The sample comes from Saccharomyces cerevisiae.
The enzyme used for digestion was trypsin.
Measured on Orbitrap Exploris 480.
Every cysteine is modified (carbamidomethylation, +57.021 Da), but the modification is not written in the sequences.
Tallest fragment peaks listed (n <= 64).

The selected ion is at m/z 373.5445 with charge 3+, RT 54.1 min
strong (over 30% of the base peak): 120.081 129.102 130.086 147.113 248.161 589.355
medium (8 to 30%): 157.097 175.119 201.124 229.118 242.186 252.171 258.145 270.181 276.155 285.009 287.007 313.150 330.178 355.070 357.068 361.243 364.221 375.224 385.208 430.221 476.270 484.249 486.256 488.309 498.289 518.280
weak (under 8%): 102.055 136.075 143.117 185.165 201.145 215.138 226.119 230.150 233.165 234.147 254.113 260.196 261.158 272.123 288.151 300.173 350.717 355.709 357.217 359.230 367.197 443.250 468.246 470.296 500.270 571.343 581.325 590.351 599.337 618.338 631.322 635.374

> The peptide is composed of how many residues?
Residue count: 10.

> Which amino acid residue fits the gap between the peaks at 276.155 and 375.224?
Subtraction gives 99.069, which matches the residue mass of valine (V) (99.068).

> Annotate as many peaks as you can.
[(147.113, "y1 +K"), (276.155, "y2 +E"), (375.224, "y3 +V"), (488.309, "y4 +I"), (635.374, "y5 +F"), (330.178, "b3 +KSN"), (484.249, "b5 +PG"), (631.322, "b6 +F"), (129.102, "y1-H2O"), (130.086, "y1-NH3"), (258.145, "y2-H2O"), (357.217, "y3-H2O"), (470.296, "y4-H2O"), (313.150, "b3-NH3"), (102.055, "E immonium"), (120.081, "F immonium")]

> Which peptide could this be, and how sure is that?
KSNPGFIVEK, probability 0.99

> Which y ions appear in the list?
y1, y2, y3, y4 and y5.

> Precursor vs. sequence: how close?
The calculated value is m/z 373.5450, and the resulting error is -1.3 ppm.

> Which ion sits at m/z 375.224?
m/z 375.224 is assigned as y3, that is, the last 3 residues (VEK), charge 1+.